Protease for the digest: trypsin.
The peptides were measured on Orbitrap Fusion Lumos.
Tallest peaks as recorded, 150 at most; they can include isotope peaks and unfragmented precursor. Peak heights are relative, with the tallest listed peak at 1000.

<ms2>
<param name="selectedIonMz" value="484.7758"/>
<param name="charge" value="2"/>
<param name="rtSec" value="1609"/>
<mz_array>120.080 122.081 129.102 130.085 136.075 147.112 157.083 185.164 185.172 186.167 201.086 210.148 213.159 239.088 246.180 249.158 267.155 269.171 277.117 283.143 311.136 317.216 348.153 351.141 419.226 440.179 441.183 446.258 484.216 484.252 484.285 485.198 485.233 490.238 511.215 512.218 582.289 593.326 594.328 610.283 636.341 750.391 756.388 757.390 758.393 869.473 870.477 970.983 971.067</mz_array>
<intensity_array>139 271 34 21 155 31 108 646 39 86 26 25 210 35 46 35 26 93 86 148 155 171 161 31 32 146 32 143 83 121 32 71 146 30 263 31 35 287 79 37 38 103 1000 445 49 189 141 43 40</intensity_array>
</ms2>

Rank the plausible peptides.
VLYFEAVK (near certain)

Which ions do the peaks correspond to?
m/z 147.11: y1
m/z 246.18: y2
m/z 317.22: y3
m/z 446.26: y4
m/z 593.33: y5
m/z 756.39: y6
m/z 869.47: y7
m/z 213.16: b2
m/z 129.10: y1-H2O
m/z 130.09: y1-NH3
m/z 185.16: a2
m/z 201.09: int. EA
m/z 277.12: int. FE
m/z 283.14: int. YF-CO
m/z 311.14: int. YF
m/z 348.15: int. FEA
m/z 440.18: int. YFE
m/z 511.22: int. YFEA
m/z 120.08: immonium F
m/z 136.08: immonium Y
m/z 186.17: a2+i
m/z 441.18: int. YFE+i
m/z 512.22: int. YFEA+i
m/z 594.33: y5+i
m/z 757.39: y6+i
m/z 758.39: y6+2i
m/z 870.48: y7+i